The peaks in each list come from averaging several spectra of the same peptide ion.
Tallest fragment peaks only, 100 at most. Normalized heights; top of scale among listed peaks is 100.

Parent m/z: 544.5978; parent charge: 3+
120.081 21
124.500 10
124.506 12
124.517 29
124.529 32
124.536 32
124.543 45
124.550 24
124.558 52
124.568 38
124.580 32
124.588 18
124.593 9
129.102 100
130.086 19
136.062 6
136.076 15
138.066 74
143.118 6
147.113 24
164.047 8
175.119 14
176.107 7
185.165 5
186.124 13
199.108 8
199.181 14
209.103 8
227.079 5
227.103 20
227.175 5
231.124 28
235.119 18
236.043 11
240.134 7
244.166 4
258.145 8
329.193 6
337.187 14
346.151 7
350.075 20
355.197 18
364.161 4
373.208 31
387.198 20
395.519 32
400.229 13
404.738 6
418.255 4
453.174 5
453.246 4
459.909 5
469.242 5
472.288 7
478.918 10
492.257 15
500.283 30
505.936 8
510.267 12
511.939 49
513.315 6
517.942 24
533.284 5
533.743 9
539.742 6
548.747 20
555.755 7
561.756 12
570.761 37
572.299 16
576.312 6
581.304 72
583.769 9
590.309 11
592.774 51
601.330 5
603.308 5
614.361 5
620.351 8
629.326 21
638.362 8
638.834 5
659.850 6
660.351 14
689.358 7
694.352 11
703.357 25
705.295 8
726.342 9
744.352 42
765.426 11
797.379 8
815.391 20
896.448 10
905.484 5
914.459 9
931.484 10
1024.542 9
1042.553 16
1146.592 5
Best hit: RETLEDAVKH(ph)PEK - high, 99%
Elemental formula: C66H111N20O26P
Theoretical neutral mass: 1630.7716 Da
Bond coverage: 9 of 12
From protein: Autonomous glycyl radical cofactor (grcA, P68066)
Protein positions: 80-92
Protein's organism: Escherichia coli
Residues whose order the peaks leave open: R1-T3, P11-E12
Fragment ions: [(129.102, "y1-H2O"), (130.086, "y1-NH3"), (147.113, "y1"), (258.145, "y2-H2O"), (355.197, "y3-H2O"), (373.208, "y3"), (387.198, "b3"), (472.288, "a4"), (500.283, "b4"), (511.939, "precursor-H3PO4 3+"), (601.330, "a5"), (629.326, "b5"), (726.342, "b6-H2O"), (744.352, "b6"), (797.379, "b7-H2O"), (815.391, "b7"), (896.448, "b8-H2O"), (914.459, "b8"), (1024.542, "b9-H2O"), (1042.553, "b9")]

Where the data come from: Sample organism: Escherichia coli. The method of fragmentation was HCD.